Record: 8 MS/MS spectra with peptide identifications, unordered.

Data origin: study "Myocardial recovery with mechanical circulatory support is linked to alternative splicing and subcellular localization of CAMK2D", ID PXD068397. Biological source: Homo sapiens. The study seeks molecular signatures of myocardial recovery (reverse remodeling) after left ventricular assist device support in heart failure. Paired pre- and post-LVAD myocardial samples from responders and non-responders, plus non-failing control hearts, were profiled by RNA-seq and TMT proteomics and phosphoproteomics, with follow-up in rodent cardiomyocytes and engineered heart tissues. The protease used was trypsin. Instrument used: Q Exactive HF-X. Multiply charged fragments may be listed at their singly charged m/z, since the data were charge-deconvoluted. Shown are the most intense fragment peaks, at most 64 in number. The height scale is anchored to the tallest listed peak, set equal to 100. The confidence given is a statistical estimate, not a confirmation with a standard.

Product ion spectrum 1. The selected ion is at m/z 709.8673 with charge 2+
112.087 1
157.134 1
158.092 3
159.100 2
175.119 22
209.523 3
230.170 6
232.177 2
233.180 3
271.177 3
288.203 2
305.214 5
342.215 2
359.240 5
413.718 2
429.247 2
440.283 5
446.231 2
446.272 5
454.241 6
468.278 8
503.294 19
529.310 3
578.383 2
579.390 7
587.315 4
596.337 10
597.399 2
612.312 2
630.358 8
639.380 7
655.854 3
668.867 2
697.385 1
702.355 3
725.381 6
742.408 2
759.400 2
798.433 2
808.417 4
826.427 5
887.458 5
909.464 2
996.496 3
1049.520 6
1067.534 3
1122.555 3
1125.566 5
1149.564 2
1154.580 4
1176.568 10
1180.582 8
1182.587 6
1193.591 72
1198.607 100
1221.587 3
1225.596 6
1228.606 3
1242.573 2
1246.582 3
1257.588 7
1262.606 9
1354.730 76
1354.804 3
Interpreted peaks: 175.119 = y1 +R, 288.203 = y2 +I, 359.240 = y3 +A, 446.272 = y4 +S, 468.278 = b1 +(+304.21)-Y, 596.337 = b2 +Q, 725.381 = b3 +E, 826.427 = b4 +T, 158.092 = y1-NH3, 271.177 = y2-NH3, 342.215 = y3-NH3, 429.247 = y4-NH3, 529.310 = y5-CH4SO, 630.358 = y6-CH4SO, 759.400 = y7-CH4SO, 887.458 = y8-CH4SO, 808.417 = b4-H2O, 909.464 = b5-CH4SO, 996.496 = b6-CH4SO, 1067.534 = b7-CH4SO, 440.283 = a1, 697.385 = a3, 798.433 = a4, 112.087 = Imm-R-NH3, 305.214 = whole tag
Candidate sequences:
- (+304.21)-YQETM(+15.99)SAIR [0.99]
Formula: C54[13C]7H100N14[15N]2O20S
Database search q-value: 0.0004
From protein: Dystrophin (DMD, P11532)
Position in protein: 944-952
Measured neutral mass: 1417.720 Da

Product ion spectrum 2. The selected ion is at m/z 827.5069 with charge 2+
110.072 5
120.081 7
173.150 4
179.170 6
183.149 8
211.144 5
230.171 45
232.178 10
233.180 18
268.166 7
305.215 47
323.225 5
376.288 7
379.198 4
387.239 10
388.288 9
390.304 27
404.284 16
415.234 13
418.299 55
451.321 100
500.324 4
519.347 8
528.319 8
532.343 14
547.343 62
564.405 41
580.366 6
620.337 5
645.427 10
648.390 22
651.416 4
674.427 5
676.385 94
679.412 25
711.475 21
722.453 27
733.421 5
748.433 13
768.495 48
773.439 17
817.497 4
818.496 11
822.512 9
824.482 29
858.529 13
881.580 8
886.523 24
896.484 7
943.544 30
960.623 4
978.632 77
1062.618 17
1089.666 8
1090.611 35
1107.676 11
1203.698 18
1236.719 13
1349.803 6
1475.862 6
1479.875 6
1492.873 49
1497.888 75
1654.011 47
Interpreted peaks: 451.321 = y1 +K(+304.21), 564.405 = y2 +I, 711.475 = y3 +F, 768.495 = y4 +G, 881.580 = y5 +L, 978.632 = y6 +P, 1107.676 = y7 +E, 1236.719 = y8 +E, 418.299 = b1 +(+304.21)-L, 547.343 = b2 +E, 676.385 = b3 +E, 773.439 = b4 +P, 886.523 = b5 +L, 943.544 = b6 +G, 1090.611 = b7 +F, 1203.698 = b8 +I, 1089.666 = y7-H2O, 390.304 = a1, 519.347 = a2, 648.390 = a3, 858.529 = a5, 1062.618 = a7, 818.496 = prec-H2O++, 1654.011 = prec, 183.149 = internal PL-CO, 211.144 = internal PL, 268.166 = internal PLG, 415.234 = internal PLGF, 528.319 = internal PLGFI, 120.081 = Imm-F, 305.215 = whole tag
Candidate sequences:
- (+304.21)-LEEPLGFIK(+304.21) [0.99]
Formula: C66[13C]14H130N12[15N]4O20
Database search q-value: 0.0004
From protein: Synaptophysin-like protein 2 (SYPL2, Q5VXT5)
Position in protein: 31-39
Measured neutral mass: 1652.999 Da

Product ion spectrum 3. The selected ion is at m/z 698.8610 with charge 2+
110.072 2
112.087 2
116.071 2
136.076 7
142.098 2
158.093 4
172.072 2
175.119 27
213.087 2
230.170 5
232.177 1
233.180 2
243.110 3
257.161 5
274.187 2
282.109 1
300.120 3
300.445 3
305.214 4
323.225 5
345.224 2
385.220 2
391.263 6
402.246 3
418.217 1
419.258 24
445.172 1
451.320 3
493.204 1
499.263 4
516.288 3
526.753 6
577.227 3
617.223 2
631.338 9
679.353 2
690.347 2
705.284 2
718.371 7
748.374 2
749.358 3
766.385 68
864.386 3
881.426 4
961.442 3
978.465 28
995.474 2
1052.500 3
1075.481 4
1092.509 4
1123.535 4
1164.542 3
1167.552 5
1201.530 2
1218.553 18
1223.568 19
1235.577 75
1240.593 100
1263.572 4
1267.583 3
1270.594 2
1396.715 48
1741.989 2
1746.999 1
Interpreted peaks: 175.119 = y1 +R, 274.187 = y2 +V, 345.224 = y3 +A, 402.246 = y4 +G, 516.288 = y5 +N, 679.353 = y6 +Y, 766.385 = y7 +S, 978.465 = y9 +PD, 419.258 = b1 +(+304.21)-N, 631.338 = b3 +PD, 718.371 = b4 +S, 881.426 = b5 +Y, 995.474 = b6 +N, 1052.500 = b7 +G, 1123.535 = b8 +A, 158.093 = y1-NH3, 257.161 = y2-NH3, 385.220 = y4-NH3, 499.263 = y5-NH3, 748.374 = y7-H2O, 749.358 = y7-NH3, 864.386 = y8-NH3, 961.442 = y9-NH3, 391.263 = a1, 690.347 = prec-NH3++, 1396.715 = prec, 243.110 = internal NGA, 282.109 = internal PDS-H2O, 300.120 = internal PDS, 577.227 = internal PDSYN, 112.087 = Imm-R-NH3, 136.076 = Imm-Y, 305.214 = whole tag
Candidate sequences:
- (+304.21)-NPDSYNGAVR [0.99]
Formula: C53[13C]7H94N16[15N]2O20
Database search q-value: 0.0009
From protein: NudC domain-containing protein 3 (NUDCD3, Q8IVD9)
Position in protein: 178-187
Measured neutral mass: 1395.707 Da

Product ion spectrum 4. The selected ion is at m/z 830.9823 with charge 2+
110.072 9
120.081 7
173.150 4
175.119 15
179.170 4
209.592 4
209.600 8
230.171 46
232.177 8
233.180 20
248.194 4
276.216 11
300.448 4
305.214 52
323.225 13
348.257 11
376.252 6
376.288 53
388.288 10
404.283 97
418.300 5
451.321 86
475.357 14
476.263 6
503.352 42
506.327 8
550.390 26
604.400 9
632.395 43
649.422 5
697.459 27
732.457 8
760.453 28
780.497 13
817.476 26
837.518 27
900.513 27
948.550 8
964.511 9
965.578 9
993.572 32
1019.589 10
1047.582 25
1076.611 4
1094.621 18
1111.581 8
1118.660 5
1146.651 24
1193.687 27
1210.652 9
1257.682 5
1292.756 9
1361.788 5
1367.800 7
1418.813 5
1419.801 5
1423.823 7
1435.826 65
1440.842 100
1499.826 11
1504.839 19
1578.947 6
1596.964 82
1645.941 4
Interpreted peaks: 451.321 = y1 +K(+304.21), 550.390 = y2 +V, 697.459 = y3 +F, 1257.682 = y8, 404.283 = b1 +(+304.21)-V, 503.352 = b2 +V, 632.395 = b3 +E, 760.453 = b4 +Q, 817.476 = b5 +G, 964.511 = b6 +M(+15.99), 1111.581 = b7 +F, 1210.652 = b8 +V, 780.497 = y4-CH4SO, 837.518 = y5-CH4SO, 965.578 = y6-CH4SO, 1094.621 = y7-CH4SO, 1193.687 = y8-CH4SO, 900.513 = b6-CH4SO, 1047.582 = b7-CH4SO, 1146.651 = b8-CH4SO, 376.288 = a1, 475.357 = a2, 604.400 = a3, 732.457 = a4, 120.081 = Imm-F, 305.214 = whole tag
Candidate sequences:
- (+304.21)-VVEQGM(+15.99)FVK(+304.21) [0.99]
Formula: C63[13C]14H127N13[15N]4O20S
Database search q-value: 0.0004
From protein: Ubiquitin carboxyl-terminal hydrolase 15 (USP15, Q9Y4E8)
Position in protein: 117-125
Measured neutral mass: 1659.950 Da

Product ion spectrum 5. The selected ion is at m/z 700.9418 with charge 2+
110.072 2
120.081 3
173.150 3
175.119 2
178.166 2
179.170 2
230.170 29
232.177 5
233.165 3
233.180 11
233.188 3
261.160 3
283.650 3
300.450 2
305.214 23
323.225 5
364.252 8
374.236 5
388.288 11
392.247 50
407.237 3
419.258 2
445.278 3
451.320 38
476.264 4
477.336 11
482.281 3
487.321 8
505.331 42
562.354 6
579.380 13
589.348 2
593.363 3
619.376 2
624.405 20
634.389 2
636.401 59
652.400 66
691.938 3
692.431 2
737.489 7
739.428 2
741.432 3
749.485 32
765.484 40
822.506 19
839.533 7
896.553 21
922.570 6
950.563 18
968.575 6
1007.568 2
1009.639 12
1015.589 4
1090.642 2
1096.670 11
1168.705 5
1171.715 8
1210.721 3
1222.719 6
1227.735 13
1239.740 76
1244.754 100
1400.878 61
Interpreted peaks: 451.320 = y1 +K(+304.21), 579.380 = y2 +Q, 636.401 = y3 +G, 749.485 = y4 +L, 896.553 = y5 +F, 1009.639 = y6 +L, 392.247 = b1 +(+304.21)-S, 505.331 = b2 +L, 652.400 = b3 +F, 765.484 = b4 +L, 822.506 = b5 +G, 950.563 = b6 +Q, 562.354 = y2-NH3, 619.376 = y3-NH3, 487.321 = b2-H2O, 634.389 = b3-H2O, 364.252 = a1, 477.336 = a2, 624.405 = a3, 737.489 = a4, 922.570 = a6, 691.938 = prec-H2O++, 692.431 = prec-NH3++, 1400.878 = prec, 233.165 = internal LF-CO, 261.160 = internal LF, 120.081 = Imm-F, 305.214 = whole tag
Candidate sequences:
- (+304.21)-SLFLGQK(+304.21) [0.99]
Formula: C53[13C]14H111N11[15N]4O16
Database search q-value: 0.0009
From protein: Core histone macro-H2A.1 (MACROH2A1, O75367)
Position in protein: 190-196
Measured neutral mass: 1399.869 Da

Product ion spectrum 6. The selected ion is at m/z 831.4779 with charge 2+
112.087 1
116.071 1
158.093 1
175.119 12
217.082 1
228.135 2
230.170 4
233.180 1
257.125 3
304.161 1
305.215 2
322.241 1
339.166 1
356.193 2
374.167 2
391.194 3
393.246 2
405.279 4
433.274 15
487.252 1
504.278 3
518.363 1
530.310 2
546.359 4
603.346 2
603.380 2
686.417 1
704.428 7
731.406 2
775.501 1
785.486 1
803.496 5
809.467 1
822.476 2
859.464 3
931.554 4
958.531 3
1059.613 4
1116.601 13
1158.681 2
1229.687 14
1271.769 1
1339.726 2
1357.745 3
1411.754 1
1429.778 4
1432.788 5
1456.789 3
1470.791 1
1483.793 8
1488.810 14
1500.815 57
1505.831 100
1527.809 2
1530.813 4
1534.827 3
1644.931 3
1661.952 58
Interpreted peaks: 175.119 = y1 +R, 304.161 = y2 +E, 391.194 = y3 +S, 504.278 = y4 +I, 603.346 = y5 +V, 731.406 = y6 +Q, 859.464 = y7 +Q, 958.531 = y8 +V, 1116.601 = y10 +GT, 1229.687 = y11 +L, 433.274 = b1 +(+304.21)-Q, 546.359 = b2 +L, 603.380 = b3 +G, 704.428 = b4 +T, 803.496 = b5 +V, 931.554 = b6 +Q, 1059.613 = b7 +Q, 1158.681 = b8 +V, 1271.769 = b9 +I, 158.093 = y1-NH3, 374.167 = y3-NH3, 487.252 = y4-NH3, 686.417 = b4-H2O, 785.486 = b5-H2O, 405.279 = a1, 518.363 = a2, 775.501 = a5, 822.476 = prec-H2O++, 1661.952 = prec, 356.193 = internal VQQ, 112.087 = Imm-R-NH3, 305.215 = whole tag
Candidate sequences:
- (+304.21)-QLGTVQQVISER [0.99]
Formula: C65[13C]7H125N19[15N]2O23
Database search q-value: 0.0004
From protein: Collagen alpha-3(VI) chain (COL6A3, P12111)
Position in protein: 1193-1204
Measured neutral mass: 1660.941 Da

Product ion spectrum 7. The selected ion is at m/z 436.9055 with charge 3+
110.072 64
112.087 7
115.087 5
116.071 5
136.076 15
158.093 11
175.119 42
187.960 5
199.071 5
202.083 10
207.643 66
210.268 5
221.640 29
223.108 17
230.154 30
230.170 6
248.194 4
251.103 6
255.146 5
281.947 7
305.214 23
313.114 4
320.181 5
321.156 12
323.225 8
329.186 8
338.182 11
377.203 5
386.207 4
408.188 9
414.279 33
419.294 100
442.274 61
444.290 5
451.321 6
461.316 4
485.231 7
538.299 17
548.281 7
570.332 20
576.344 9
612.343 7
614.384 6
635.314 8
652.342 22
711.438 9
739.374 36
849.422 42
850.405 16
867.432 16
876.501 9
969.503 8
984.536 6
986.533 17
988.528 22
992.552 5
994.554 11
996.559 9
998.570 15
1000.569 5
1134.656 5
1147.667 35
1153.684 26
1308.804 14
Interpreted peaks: 175.119 = y1 +R, 338.182 = y2 +Y, 538.299 = y4 +IS, 652.342 = y5 +N, 739.374 = y6 +S, 867.432 = y7 +Q, 442.274 = b1 +(+304.21)-H, 221.640 = b1++, 570.332 = b2 +Q, 329.186 = b3++ +S, 386.207 = b4++ +N, 158.093 = y1-NH3, 321.156 = y2-NH3, 408.188 = y3-NH3, 635.314 = y5-NH3, 849.422 = y7-H2O, 850.405 = y7-NH3, 320.181 = b3-H2O++, 377.203 = b4-H2O++, 414.279 = a1, 202.083 = internal SN, 223.108 = internal SY-CO, 251.103 = internal SY, 110.072 = Imm-H, 112.087 = Imm-R-NH3, 136.076 = Imm-Y, 305.214 = whole tag
Candidate sequences:
- (+304.21)-HQSNISYR [0.99]
Formula: C50[13C]7H90N16[15N]2O17
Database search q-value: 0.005
From protein: Nebulette (NEBL, O76041)
Position in protein: 157-164
Measured neutral mass: 1307.695 Da

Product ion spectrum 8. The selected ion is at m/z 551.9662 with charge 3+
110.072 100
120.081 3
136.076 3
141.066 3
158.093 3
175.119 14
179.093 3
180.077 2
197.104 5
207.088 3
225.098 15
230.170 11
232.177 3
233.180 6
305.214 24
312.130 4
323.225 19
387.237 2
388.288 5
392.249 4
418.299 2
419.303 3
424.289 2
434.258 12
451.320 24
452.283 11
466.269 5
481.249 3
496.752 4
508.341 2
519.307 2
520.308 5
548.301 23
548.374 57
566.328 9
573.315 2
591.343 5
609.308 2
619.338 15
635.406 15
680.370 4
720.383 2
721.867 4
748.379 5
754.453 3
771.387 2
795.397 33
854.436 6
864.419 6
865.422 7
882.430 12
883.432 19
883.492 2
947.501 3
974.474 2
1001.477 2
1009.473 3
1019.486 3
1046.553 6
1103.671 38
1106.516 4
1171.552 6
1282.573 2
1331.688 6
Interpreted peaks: 451.320 = y1 +K(+304.21), 548.374 = y2 +P, 635.406 = y3 +S, 452.283 = b1 +(+304.21)-F, 566.328 = b2 +N, 680.370 = b3 +N, 795.397 = b4 +D, 882.430 = b5 +S, 1019.486 = b6 +H, 1106.516 = b7 +S, 754.453 = y4-H2O, 864.419 = b5-H2O, 1001.477 = b6-H2O, 424.289 = a1, 854.436 = a5, 197.104 = internal SH-CO, 207.088 = internal SH-H2O, 225.098 = internal SH, 312.130 = internal SHS, 110.072 = Imm-H, 120.081 = Imm-F, 305.214 = whole tag
Candidate sequences:
- (+304.21)-FNNDSHSPK(+304.21) [0.99]
Formula: C60[13C]14H114N16[15N]4O22
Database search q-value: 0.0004
From protein: Rho GTPase-activating protein 12 (ARHGAP12, Q8IWW6)
Position in protein: 159-167
Measured neutral mass: 1652.877 Da